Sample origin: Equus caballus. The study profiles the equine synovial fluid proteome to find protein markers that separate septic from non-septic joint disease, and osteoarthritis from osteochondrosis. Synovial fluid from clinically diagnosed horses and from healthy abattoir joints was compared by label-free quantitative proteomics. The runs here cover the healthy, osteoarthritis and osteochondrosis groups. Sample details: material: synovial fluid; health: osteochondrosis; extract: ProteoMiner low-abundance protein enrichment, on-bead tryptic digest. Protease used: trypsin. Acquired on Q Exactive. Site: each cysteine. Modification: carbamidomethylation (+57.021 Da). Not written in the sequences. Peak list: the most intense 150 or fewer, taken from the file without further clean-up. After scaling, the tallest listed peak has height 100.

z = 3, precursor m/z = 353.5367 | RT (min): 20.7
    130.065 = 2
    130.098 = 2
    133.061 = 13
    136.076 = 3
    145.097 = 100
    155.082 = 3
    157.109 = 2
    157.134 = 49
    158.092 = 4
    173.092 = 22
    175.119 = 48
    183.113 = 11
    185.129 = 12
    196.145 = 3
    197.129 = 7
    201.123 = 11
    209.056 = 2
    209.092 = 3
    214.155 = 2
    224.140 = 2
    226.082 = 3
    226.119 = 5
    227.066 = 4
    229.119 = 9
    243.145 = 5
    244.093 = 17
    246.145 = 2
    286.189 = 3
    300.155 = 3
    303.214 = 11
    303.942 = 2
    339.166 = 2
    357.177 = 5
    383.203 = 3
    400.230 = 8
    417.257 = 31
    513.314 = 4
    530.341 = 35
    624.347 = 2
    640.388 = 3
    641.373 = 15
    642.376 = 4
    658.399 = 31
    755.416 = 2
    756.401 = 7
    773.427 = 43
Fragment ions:
ion	m/z
a2	145.097
internal AL-28	157.134
y1	175.119
y6	773.427
y4	530.341
y3	417.257
y5	658.399
b2	173.092
internal DQ	244.093
y5-17	641.373
internal AL	185.129
internal LD-28	201.123
y2	303.214
internal LD	229.119
y3-17	400.230
internal LDQ	357.177
internal NK	243.145
y5-17 M+1	642.376
y1-17	158.092
y4-17	513.314
y2-17	286.189
b2-18	155.082
internal ALD	300.155
y6-18	755.416
y1-18	157.109
Sequences that fit:
- TALDQINKR (confidence 0.99)
Mods: none
Formula: C44H79N15O15
Error: +0.2 ppm
Matched intensity: 85%
Bond coverage: 7 of 8
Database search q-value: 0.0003
From protein: Histidine-rich glycoprotein (hrg, A0A915VF08)
Position in protein: 36-44
Precursor neutral mass: 1057.588 Da